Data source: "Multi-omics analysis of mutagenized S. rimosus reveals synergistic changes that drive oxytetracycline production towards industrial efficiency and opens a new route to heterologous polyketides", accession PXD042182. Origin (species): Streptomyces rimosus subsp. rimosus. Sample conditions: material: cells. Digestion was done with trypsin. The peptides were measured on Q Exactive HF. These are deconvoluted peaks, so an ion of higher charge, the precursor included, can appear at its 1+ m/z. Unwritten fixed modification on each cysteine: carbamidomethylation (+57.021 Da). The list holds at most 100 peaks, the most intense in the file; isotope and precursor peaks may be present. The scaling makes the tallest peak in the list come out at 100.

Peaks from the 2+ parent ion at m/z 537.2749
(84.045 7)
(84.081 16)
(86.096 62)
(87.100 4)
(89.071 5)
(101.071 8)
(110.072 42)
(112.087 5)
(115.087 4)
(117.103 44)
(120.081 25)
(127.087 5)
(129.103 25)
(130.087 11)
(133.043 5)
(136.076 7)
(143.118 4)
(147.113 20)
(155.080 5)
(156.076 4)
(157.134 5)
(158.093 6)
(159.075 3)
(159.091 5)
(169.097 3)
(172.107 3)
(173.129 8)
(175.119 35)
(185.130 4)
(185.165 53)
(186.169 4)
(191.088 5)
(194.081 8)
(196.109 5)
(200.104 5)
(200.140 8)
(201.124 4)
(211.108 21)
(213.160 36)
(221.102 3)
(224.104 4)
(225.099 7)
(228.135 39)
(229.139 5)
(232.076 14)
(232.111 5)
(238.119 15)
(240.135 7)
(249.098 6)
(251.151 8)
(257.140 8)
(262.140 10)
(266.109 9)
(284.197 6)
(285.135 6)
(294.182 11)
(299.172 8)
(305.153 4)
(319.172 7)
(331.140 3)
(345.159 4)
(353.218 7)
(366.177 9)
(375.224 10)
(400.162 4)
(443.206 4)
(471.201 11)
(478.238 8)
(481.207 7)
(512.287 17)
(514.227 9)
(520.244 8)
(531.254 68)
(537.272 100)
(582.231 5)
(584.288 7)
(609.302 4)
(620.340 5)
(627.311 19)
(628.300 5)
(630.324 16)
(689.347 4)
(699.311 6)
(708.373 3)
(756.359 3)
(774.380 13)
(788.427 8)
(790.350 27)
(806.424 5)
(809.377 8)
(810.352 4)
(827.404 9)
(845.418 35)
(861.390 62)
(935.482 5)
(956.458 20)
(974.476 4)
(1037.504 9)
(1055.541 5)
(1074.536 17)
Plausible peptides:
#1 VLACVPSGDR [99%]
PTMs: only the fixed ones; Elemental formula: C44H76N14O15S; Theoretical neutral mass: 1072.5335 Da; Precursor error: +1.6 ppm; Bond coverage: 6 of 9; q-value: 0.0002; Protein: Probable phosphoketolase (xfp, A0ABY3YVD1); Species: Streptomyces rimosus; Measured neutral mass: 1072.535 Da; Residues whose order the peaks leave open: P6-D9
Peak labels:
86.096 immonium L/I
87.100 immonium L/I M+1
112.087 immonium R-NH3
133.043 immonium C(cam)
158.093 y1-NH3+
175.119 y1+
185.165 a2+
186.169 a2+ M+1
213.160 b2+
284.197 b3+
345.159 int(LAC)
514.227 y5-NH3+
531.254 y5+
537.272 parent++
630.324 y6+
790.350 y7+
861.390 y8+
956.458 y9-H2O+
974.476 y9+